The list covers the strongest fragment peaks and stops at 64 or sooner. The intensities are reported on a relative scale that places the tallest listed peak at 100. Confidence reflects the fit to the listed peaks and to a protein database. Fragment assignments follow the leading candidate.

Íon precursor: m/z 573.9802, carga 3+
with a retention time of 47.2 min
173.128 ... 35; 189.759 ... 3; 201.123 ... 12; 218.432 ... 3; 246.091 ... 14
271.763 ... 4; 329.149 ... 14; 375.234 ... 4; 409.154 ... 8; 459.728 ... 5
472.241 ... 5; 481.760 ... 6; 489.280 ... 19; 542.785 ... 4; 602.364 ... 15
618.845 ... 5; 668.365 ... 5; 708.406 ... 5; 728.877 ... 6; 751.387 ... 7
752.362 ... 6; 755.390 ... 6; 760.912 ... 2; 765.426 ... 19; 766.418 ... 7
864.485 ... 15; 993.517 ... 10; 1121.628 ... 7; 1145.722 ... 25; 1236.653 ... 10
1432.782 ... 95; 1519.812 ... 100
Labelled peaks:
* 375.234 = y3 +LSR
* 489.280 = y4 +N
* 602.364 = y5 +L
* 765.426 = y6 +Y
* 864.485 = y7 +V
* 1121.628 = y9 +KE
* 1236.653 = y10 +D
* 668.365 = y11^2 +V
* 1432.782 = y12 +P
* 1519.812 = y13 +S
* 201.123 = b2 +SL
* 173.128 = a2
* 472.241 = internal VDKE
ID: SLSPVDKEVYLNLSR
Assignment confidence: 99%
PTMs: none
Calculated mass: 1718.9203 Da
Explained intensity: 71%
Protein: RH48588p (AIMP3, Q8MTU4)
Taxon: Drosophila melanogaster
Neutral mass: 1718.919 Da

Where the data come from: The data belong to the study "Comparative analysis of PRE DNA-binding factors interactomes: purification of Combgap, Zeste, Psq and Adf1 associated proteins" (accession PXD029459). The sample is from Drosophila melanogaster. The enzyme used for digestion was trypsin. Spectrometer: Orbitrap Fusion Lumos.